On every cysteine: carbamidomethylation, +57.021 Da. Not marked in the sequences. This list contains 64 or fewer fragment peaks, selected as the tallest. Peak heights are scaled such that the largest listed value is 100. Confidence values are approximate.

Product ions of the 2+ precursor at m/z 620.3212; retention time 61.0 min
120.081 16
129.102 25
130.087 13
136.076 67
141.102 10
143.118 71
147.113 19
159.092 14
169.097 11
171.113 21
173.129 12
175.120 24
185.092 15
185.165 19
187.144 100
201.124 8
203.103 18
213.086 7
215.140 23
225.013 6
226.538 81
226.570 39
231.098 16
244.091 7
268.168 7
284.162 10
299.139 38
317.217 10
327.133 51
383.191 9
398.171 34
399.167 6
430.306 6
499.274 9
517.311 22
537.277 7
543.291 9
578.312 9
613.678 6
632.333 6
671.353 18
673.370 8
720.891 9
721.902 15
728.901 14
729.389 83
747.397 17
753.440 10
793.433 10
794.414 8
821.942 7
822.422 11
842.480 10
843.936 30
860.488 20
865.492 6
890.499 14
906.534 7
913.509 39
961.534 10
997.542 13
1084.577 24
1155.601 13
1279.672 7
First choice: YYALPDLQTR
How sure: 0.99
Other candidates: nothing close
Modifications: none
Elemental formula: C57H86N14O17
Calculated monoisotopic mass: 1238.6295 Da
Precursor mass error: -1.4 ppm
Intensity explained: 29%
Bonds covered: 6 of 9
Stretches of unproven order: L7-T9
Matched peaks: {"y6": 729.39, "Imm-Y": 136.08, "b2": 327.13, "y8": 913.51, "a2": 299.14, "b3": 398.17, "y1": 175.12, "y4": 517.31, "y7": 842.48, "y5": 632.33}
Looks chimeric with: TLTTVWASHLSDELKR (3+), giving b2 215.14, y6 747.40, y7 860.49, y8 997.54, y9 1084.58

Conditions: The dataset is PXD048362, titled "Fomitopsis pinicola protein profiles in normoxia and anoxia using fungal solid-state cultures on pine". The sample derives from Fomitopsis pinicola. Digestion of the proteins employed trypsin. Spectrometer: Orbitrap Exploris 480.